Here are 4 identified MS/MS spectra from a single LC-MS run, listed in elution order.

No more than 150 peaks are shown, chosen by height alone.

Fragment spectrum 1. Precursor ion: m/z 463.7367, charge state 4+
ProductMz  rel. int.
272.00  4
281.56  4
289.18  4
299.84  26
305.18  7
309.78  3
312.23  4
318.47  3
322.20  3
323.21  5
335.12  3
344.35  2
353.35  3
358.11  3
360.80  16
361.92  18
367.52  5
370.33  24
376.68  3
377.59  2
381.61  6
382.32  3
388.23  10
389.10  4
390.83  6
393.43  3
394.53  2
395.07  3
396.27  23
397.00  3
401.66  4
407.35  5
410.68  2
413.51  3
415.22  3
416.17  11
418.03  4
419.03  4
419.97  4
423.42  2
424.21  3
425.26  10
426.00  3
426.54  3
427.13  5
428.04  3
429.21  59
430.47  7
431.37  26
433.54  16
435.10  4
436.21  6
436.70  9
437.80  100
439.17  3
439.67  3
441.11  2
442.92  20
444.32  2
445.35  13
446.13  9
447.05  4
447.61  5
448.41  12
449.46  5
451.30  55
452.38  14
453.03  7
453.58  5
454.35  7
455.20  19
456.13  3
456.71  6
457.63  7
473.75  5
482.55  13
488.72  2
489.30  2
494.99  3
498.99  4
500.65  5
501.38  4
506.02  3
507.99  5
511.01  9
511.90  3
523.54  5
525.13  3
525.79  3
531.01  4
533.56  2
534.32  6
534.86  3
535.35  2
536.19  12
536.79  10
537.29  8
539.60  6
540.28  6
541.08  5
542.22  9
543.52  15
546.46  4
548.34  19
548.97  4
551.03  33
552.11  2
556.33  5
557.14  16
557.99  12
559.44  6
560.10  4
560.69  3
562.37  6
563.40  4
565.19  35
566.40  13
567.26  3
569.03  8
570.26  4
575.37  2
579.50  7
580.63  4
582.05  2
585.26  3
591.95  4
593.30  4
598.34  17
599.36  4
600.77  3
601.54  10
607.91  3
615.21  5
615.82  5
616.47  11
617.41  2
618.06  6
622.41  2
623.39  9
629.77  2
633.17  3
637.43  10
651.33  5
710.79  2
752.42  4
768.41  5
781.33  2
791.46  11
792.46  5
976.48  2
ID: [+304.2071]-C[+57.0215]WTHSHC[+57.0215]QK[+304.2071]
How sure: high
Lower-ranked matches: nothing close
Peak identities:
451.30: y1
551.03: y6^2
370.33: y3^2
548.34: b6-H2O^2
557.14: b6^2
452.38: y1+i
445.35: b4^2
482.55: y5^2
601.54: y7^2
637.43: b7^2
623.39: a2
651.33: b2
752.42: b3
976.48: b5

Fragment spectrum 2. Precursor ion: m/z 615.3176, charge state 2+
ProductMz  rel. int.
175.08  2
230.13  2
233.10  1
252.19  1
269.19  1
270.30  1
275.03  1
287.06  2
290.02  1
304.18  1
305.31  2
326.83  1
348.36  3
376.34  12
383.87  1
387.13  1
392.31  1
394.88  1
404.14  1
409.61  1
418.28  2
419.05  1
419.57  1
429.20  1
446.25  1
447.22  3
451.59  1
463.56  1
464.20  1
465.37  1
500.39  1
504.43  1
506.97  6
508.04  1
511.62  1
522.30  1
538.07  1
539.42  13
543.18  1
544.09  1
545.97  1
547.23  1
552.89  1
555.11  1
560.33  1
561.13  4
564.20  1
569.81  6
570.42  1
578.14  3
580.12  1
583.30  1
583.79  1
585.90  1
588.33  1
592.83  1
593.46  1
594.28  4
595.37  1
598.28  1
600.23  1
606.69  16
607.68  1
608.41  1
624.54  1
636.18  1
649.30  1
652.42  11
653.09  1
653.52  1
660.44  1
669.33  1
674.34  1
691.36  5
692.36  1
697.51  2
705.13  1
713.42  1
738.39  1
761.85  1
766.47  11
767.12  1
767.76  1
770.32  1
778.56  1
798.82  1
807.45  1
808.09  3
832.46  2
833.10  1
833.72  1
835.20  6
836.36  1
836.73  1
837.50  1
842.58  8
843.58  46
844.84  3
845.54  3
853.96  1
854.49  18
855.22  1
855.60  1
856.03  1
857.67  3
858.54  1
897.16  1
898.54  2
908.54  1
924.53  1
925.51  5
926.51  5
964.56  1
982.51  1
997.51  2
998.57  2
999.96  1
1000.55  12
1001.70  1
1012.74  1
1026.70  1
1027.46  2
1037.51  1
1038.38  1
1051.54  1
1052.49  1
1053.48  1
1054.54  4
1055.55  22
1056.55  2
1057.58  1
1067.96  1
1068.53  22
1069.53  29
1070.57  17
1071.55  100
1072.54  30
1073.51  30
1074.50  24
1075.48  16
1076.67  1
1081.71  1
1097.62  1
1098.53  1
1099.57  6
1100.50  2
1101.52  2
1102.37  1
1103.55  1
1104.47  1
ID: [+304.2071]-AYLNC[+57.0215]ER
How sure: very high
Lower-ranked matches: nothing close
Peak identities:
1055.55: b6
854.49: y6
606.69: precursor-H2O^2
539.42: b2
376.34: b1
652.42: b3
766.47: b4
926.51: b5
691.36: y5
578.14: y4
447.22: y3-NH3
348.36: a1
1056.55: b6+i
692.36: y5+i

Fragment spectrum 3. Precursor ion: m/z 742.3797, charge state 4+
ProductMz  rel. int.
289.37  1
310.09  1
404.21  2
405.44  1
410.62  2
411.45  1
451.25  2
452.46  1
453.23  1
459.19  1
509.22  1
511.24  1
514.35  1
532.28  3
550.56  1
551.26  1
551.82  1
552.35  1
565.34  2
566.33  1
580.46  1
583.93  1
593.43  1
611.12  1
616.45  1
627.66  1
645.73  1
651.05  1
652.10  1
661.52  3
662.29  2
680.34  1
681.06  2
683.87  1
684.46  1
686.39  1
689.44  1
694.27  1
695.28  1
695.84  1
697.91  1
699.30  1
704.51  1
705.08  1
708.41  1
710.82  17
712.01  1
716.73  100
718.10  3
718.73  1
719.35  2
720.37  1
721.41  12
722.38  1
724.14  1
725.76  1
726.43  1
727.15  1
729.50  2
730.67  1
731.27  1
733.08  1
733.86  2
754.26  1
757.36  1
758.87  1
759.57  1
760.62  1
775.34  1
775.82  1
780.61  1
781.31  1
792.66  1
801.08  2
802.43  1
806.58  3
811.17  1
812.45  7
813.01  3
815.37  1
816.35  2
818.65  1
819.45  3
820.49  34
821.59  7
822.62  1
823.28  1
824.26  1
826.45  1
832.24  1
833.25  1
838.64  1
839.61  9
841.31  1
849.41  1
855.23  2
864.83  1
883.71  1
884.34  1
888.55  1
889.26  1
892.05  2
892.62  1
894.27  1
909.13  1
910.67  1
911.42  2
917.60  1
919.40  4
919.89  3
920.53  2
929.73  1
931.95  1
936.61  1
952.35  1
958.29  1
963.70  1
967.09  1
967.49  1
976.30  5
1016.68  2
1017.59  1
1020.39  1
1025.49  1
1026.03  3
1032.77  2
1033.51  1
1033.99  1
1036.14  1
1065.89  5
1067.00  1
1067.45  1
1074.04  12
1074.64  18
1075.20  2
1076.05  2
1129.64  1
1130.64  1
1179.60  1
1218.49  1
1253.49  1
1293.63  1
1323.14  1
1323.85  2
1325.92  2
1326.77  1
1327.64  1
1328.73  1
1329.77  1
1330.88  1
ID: [+304.2071]-EDDGVPVIC[+57.0215]QVEHPAVTGNLQTQR
How sure: very high
Lower-ranked matches: nothing close
Peak identities:
716.73: y19^3
820.49: b5
710.82: y19-H2O^3 or y19-NH3^3
1074.04: y19^2
721.41: b4
839.61: y15^2
821.59: b5+i
919.40: y16^2
532.28: y4
661.52: y12^2
1076.05: b17^2
1323.85: b22-H2O^2
722.38: b4+i

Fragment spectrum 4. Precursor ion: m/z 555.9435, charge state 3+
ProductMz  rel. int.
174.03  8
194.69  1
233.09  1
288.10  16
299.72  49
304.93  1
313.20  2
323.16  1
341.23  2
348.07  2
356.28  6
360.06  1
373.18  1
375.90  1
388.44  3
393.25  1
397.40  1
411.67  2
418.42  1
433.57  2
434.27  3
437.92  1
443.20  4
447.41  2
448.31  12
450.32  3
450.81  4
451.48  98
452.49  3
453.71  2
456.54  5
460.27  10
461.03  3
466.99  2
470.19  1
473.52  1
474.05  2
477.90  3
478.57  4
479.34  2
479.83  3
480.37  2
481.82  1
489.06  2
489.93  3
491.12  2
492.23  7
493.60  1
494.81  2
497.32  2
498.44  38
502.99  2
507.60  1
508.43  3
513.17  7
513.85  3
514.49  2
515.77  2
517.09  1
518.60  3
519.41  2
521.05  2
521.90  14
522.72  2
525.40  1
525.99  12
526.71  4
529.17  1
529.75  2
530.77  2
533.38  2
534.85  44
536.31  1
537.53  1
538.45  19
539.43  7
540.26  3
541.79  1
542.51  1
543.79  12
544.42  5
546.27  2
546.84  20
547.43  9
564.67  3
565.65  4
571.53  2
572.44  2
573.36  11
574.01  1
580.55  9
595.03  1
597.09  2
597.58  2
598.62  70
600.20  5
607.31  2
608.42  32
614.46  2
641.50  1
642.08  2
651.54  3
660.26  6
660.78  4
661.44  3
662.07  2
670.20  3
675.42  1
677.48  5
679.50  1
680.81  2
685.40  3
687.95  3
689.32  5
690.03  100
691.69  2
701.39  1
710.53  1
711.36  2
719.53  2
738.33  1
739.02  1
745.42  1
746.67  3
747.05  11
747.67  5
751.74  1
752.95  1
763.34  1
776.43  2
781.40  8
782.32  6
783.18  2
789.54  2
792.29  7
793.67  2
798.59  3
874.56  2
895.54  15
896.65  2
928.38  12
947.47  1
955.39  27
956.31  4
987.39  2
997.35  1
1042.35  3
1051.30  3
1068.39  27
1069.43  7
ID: [+42.0106]-MNPEYDYLFK[+304.2071]
How sure: very high
Lower-ranked matches: nothing close
Peak identities:
690.03: y8^2
451.48: y1
299.72: y2^2
534.85: b8^2
608.42: b9^2
955.39: b7
1068.39: b8
288.10: b2
525.99: b8-H2O^2
747.05: y9^2
174.03: b1
792.29: b6
1069.43: b8+i
956.31: b7+i
434.27: y1-NH3
452.49: y1+i

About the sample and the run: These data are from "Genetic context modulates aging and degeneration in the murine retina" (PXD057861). Derived from Mus musculus. Proteomics part of a multi-omics study of retinal aging across nine genetically diverse mouse strains (C57BL/6J, 129S1/SvImJ, NZO/HlLtJ, WSB/EiJ, CAST/EiJ, PWK/PhJ, NOD/ShiLtJ, A/J, BALB/cJ) at 4, 12 and 18+ months in both sexes. Retinal samples were randomized into TMTpro 16-plex multiplexes with a pooled carrier channel, so each run mixes strains and ages. Sample details: material: retina; mixed conditions: nine mouse strains at 4, 12 and 18 months, both sexes, plus pooled carrier channel. Enzyme used for proteolysis: trypsin. Mass spectrometer Orbitrap Eclipse, fragmentation CID. Low-resolution MS/MS; allow 0.5 m/z on fragment masses.